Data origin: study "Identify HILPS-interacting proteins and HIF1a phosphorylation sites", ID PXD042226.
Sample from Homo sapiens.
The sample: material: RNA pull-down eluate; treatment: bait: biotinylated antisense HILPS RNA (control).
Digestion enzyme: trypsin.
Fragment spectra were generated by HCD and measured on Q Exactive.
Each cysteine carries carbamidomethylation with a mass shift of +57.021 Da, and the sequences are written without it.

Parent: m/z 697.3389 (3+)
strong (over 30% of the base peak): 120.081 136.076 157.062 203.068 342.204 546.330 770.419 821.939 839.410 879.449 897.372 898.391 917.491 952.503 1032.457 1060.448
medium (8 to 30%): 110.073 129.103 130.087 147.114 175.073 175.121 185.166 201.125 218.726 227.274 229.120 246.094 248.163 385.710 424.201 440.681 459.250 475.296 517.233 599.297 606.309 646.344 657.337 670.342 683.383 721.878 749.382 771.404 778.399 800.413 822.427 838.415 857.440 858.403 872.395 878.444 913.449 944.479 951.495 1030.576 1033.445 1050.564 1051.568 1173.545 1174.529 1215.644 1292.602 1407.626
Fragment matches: none
Sequence: no peptide assigned